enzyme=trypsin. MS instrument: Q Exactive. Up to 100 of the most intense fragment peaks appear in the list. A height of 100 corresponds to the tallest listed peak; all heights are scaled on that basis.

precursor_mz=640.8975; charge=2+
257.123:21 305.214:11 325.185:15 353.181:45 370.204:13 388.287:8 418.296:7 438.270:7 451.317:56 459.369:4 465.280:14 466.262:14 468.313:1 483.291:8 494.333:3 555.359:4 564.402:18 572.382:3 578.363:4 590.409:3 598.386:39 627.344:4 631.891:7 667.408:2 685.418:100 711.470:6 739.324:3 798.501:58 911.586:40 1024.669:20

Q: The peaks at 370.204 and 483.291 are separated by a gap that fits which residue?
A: The observed gap, 113.087, agrees with the residue mass of leucine or isoleucine (L/I), 113.084.

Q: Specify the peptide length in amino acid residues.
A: The peptide is 8 residues long.

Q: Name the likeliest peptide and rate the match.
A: QQILLSFK(+304.21)
Certainty: 99%

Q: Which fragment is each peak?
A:
685.418  y3
798.501  y4
451.317  y1
353.181  b3-NH3
911.586  y5
598.386  y2
257.123  b2
1024.669  y6
466.262  b4-NH3
465.280  b4-H2O
370.204  b3
305.214  tag ion
483.291  b4
631.891  prec-H2O^2
578.363  b5-H2O
667.408  y3-H2O
468.313  int QILL

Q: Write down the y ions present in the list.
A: y1, y2, y3, y4, y5 and y6.